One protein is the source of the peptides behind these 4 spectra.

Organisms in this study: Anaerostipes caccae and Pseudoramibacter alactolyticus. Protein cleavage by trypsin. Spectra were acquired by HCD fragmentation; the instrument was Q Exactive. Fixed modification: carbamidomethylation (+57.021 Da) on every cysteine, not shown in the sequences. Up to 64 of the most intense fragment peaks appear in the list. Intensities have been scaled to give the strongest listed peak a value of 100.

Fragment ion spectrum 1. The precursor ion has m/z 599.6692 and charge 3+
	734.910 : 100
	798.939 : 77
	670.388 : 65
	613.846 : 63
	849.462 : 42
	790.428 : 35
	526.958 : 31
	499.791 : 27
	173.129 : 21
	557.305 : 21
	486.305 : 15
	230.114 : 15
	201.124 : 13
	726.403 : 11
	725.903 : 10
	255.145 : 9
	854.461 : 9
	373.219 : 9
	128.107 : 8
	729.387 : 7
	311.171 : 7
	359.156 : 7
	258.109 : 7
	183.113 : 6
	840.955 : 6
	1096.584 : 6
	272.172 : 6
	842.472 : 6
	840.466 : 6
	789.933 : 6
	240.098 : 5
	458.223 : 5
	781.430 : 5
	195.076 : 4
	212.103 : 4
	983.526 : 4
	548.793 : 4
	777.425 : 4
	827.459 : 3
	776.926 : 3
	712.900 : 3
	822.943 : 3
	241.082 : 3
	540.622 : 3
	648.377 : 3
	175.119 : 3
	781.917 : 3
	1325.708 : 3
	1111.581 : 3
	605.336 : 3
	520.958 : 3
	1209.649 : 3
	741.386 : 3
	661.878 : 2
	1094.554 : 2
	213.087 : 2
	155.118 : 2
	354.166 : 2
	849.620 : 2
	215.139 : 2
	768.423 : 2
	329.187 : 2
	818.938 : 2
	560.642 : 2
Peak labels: 175.119 y1 | 272.172 y2 | 373.219 y3 | 486.305 y4 | 729.387 y6 | 842.472 y7 | 499.791 y8^2 | 557.305 y9^2 | 613.846 y10^2 | 670.388 y11^2 | 734.910 y12^2 | 798.939 y13^2 | 849.462 y14^2 | 201.124 b2 | 458.223 b4 | 255.145 y2-17 | 1096.584 y9-17 | 548.793 y9-17^2 | 1209.649 y10-17 | 605.336 y10-17^2 | 661.878 y11-17^2 | 725.903 y12-18^2 | 726.403 y12-17^2 | 789.933 y13-18^2 | 790.428 y13-17^2 | 840.955 y14-17^2 | 183.113 b2-18 | 311.171 b3-18 | 173.129 a2 | 212.103 internal TQ-18 | 215.139 internal IT | 230.114 internal TQ | 240.098 internal QE-18 | 258.109 internal QE | 359.156 internal TQE
Proposed sequence: VTQEIIDRLNEITPR
Match confidence: 0.99

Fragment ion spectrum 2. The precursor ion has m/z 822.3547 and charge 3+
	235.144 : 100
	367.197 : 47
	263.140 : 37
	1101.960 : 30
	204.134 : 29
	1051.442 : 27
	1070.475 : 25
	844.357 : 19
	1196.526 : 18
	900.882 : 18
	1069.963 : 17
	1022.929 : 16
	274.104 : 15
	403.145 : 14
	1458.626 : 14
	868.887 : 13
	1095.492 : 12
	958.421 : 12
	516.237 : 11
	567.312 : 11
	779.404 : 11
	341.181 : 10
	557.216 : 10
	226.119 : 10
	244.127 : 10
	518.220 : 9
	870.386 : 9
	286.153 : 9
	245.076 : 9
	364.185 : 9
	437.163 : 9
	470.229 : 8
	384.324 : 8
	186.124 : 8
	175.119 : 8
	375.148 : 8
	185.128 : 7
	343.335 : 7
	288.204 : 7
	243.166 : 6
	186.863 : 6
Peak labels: 204.134 y2 | 367.197 y3 | 567.312 y5 | 958.421 y8 | 1095.492 y9 | 1196.526 y10 | 1458.626 y12 | 844.357 y14^2 | 900.882 y15^2 | 1022.929 y17^2 | 1051.442 y18^2 | 1101.960 y19^2 | 263.140 b2 | 364.185 b3 | 186.124 y2-18 | 868.887 y15-64^2 | 1069.963 y19-64^2 | 518.220 b5-18 | 235.144 a2 | 245.076 internal DE | 274.104 internal TGD | 403.145 internal TGDE
Proposed sequence: VYTGDEINDDFTHDEM(+15.99)SIYGK
Match confidence: 0.99

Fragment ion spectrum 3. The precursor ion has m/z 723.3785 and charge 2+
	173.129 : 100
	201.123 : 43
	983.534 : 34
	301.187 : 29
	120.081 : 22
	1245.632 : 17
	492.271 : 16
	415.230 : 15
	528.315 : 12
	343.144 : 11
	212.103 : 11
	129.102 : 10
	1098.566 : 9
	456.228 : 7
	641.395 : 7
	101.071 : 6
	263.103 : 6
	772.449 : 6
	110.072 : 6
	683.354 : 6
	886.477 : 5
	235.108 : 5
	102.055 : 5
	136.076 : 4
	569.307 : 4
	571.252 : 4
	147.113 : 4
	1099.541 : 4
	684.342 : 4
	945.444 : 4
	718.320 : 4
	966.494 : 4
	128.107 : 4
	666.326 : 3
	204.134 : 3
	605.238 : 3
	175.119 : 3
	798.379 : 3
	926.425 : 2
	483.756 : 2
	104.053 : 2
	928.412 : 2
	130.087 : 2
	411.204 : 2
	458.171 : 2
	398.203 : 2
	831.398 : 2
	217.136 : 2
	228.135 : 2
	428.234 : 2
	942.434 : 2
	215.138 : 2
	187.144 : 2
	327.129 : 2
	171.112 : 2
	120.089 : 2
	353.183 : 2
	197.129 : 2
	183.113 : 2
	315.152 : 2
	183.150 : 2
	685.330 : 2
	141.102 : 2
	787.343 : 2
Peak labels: 147.113 y1 | 204.134 y2 | 301.187 y3 | 415.230 y4 | 528.315 y5 | 641.395 y6 | 886.477 y8 | 983.534 y9 | 492.271 y9^2 | 1098.566 y10 | 1245.632 y11 | 201.123 b2 | 129.102 y1-18 | 130.087 y1-17 | 398.203 y4-17 | 483.756 y9-17^2 | 183.113 b2-18 | 787.343 b7-18 | 173.129 a2 | 212.103 internal PN | 228.135 internal LN | 235.108 internal FD-28 | 263.103 internal FD | 327.129 internal DPN | 343.144 internal PNM | 456.228 internal PNMI | 458.171 internal DPNM | 569.307 internal PNMIL | 683.354 internal PNMILN | 104.053 imm M | 120.081 imm F
Proposed sequence: TVFDPNMILNPGK
Match confidence: 0.99

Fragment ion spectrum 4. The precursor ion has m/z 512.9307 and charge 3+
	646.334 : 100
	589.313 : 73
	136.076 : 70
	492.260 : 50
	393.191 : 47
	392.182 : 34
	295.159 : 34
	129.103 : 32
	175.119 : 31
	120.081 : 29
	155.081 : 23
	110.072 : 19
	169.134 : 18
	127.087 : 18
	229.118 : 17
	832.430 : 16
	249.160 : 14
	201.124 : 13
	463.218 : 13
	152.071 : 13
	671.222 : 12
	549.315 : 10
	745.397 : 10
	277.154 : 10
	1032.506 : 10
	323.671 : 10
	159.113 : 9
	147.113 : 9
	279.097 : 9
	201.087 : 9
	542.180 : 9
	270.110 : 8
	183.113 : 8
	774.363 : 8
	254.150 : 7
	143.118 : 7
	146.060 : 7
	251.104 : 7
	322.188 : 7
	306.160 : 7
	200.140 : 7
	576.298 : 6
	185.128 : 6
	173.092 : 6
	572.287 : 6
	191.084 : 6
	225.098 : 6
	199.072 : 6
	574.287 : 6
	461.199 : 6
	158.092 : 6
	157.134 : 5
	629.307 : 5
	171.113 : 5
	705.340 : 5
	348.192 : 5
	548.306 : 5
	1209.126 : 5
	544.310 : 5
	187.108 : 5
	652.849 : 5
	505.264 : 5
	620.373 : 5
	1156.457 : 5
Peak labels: 175.119 y1 | 306.160 y2 | 393.191 y3 | 492.260 y4 | 589.313 y5 | 295.159 y5^2 | 646.334 y6 | 323.671 y6^2 | 745.397 y7 | 832.430 y8 | 1032.506 y10 | 229.118 b2 | 392.182 b3 | 505.264 b4 | 576.298 b5 | 705.340 b6 | 158.092 y1-17 | 572.287 y5-17 | 629.307 y6-17 | 774.363 b7-18 | 201.124 a2 | 548.306 a5 | 127.087 internal GP-28 | 155.081 internal GP | 157.134 internal LA-28 | 159.113 internal SV-28 | 173.092 internal AE-28 | 185.128 internal LA | 187.108 internal SV | 201.087 internal AE | 249.160 internal YL-28 | 251.104 internal DY-28 | 254.150 internal VGP | 277.154 internal YL | 279.097 internal DY | 348.192 internal YLA | 463.218 internal DYLA | 136.076 imm Y
Proposed sequence: LDYLAESVGPVSMR
Match confidence: 0.99

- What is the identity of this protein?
  Glycolate oxidase, subunit GlcD (ANACAC_01345, B0MCQ3, Anaerostipes caccae).

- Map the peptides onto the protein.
  VTQEIIDRLNEITPR (9-23), VYTGDEINDDFTHDEMSIYGK (25-45), LDYLAESVGPVSMR (438-451), TVFDPNMILNPGK (458-470).

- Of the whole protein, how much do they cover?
  The sequence coverage is 63 of 475 residues, equal to 13%.